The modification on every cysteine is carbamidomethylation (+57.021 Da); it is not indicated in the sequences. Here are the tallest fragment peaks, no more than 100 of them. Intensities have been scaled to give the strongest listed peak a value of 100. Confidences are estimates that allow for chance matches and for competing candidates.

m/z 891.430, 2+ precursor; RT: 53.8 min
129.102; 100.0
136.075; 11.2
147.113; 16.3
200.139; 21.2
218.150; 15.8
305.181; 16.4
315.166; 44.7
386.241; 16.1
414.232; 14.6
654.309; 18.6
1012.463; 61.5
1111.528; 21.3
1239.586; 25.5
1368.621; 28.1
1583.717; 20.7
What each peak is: 129.102 is y1-H2O, 1012.463 is y9, 315.166 is b3, 1368.621 is y12, 1239.586 is y11, 1111.528 is y10, 200.139 is b2, 654.309 is y6, 305.181 is y3, 147.113 is y1, 386.241 is a4, 218.150 is y2, 414.232 is b4, 136.075 is immonium Y
Sequence: AKDVEQVTEQGEYSAK
Estimated probability: 99%
Mods: none
Monoisotopic mass: 1780.8479 Da
Matched intensity: 95%
Bond coverage: 10 of 15
Observed mass: 1780.845 Da

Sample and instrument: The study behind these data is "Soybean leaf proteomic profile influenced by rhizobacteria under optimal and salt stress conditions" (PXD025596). The biological material was derived from Glycine max. Experimental condition: material: leaf; setting: growth chamber, vermiculite; time: 28 days after planting. The protease used was trypsin. What were the spectra measured on? Q Exactive HF.